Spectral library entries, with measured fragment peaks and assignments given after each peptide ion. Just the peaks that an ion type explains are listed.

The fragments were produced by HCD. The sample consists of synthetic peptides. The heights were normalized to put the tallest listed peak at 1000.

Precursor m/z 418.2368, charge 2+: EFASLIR
(559.356 1000) <y5>,
(488.319 939) <y4>,
(249.123 451) <a2>,
(120.081 425) <immonium F>,
(401.286 392) <y3>,
(175.119 385) <y1>,
(288.203 373) <y2>,
(271.177 161) <y2-NH3>,
(259.107 117) <b2-H2O>,
(541.347 101) <y5-H2O>,
(131.081 84) <internal AS-CO>,
(254.149 80) <internal ASL-H2O>,
(159.076 68) <internal AS>,
(330.142 55) <b3-H2O>,
(173.129 53) <internal SL-CO>,
(277.118 52) <b2>,
(706.429 52) <y6>,
(201.124 45) <internal SL>,
(470.308 42) <y4-H2O>,
(102.055 41) <a1>,
(158.092 36) <y1-NH3>,
(141.065 34) <internal AS-H2O>,
(272.162 32) <internal ASL>,
(191.117 30) <internal FA-CO>,
(199.180 30) <internal LI-CO>,
(384.260 27) <y3-NH3>,
(227.174 23) <internal LI>,
(471.297 23) <y4-NH3>,
(219.113 18) <internal FA>,
(385.244 17) <internal ASLI>,
(112.087 14) <immonium R-NH3>,
(157.108 13) <y1-H2O>,
(344.709 11) <y6-H2O++>
Match confidence: confident, 99%

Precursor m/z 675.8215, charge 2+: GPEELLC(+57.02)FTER
(825.392 1000) <y6>,
(712.308 902) <y5>,
(938.476 524) <y7>,
(1067.519 371) <y8>,
(284.124 301) <b3>,
(413.166 253) <b4>,
(155.081 244) <b2>,
(526.250 242) <b5>,
(552.277 239) <y4>,
(1196.561 202) <y9>,
(498.255 184) <a5>,
(127.087 167) <a2>,
(639.334 165) <b6>,
(405.209 136) <y3>,
(647.310 134) <y10++>,
(508.241 107) <b5-H2O>,
(395.156 105) <b4-H2O>,
(666.816 102) <precursor-H2O++>,
(356.145 93) <internal PEE>,
(611.339 89) <a6>,
(175.119 81) <y1>,
(227.103 72) <internal PE>,
(304.161 71) <y2>,
(259.092 71) <internal EE>,
(621.323 66) <b6-H2O>,
(385.171 65) <a4>,
(256.129 63) <a3>,
(1178.547 44) <y9-H2O>,
(799.367 42) <b7>,
(266.113 30) <b3-H2O>,
(469.229 26) <internal PEEL>,
(638.302 24) <y10-H2O++>,
(946.435 21) <b8>,
(695.281 21) <y5-NH3>,
(241.082 20) <internal EE-H2O>,
(1049.505 19) <y8-H2O>,
(354.167 19) <internal EEL-H2O>,
(199.107 18) <internal PE-CO>,
(694.297 16) <y5-H2O>,
(1047.487 14) <b9>,
(781.355 12) <b7-H2O>,
(372.177 12) <internal EEL>,
(243.134 11) <internal EL>
Match confidence: confident, 99%

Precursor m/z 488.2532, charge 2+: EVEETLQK
(201.123 1000) <a2>,
(747.388 869) <y6>,
(618.346 511) <y5>,
(211.108 438) <b2-H2O>,
(258.144 409) <y2-NH3>,
(275.171 395) <y2>,
(729.378 341) <y6-H2O>,
(147.113 290) <y1>,
(388.255 264) <y3>,
(342.130 241) <internal EET-H2O>,
(257.161 220) <y2-H2O>,
(241.082 199) <internal EE-H2O>,
(600.336 171) <y5-H2O>,
(259.092 166) <internal EE>,
(229.118 155) <b2>,
(340.150 148) <b3-H2O>,
(130.086 131) <y1-NH3>,
(242.150 101) <internal LQ>,
(129.102 99) <y1-H2O>,
(360.140 98) <internal EET>,
(213.087 87) <internal ET-H2O>,
(343.198 77) <internal TLQ>,
(570.241 58) <b5-H2O>,
(215.139 51) <internal TL>,
(231.097 50) <internal ET>,
(473.221 42) <internal EETL>,
(187.144 41) <internal TL-CO>,
(365.192 40) <y6-H2O++>,
(846.457 38) <y7>,
(469.193 36) <b4-H2O>,
(358.161 19) <b3>,
(471.296 19) <y4-H2O>,
(245.155 17) <y4++>
Match confidence: confident, 99%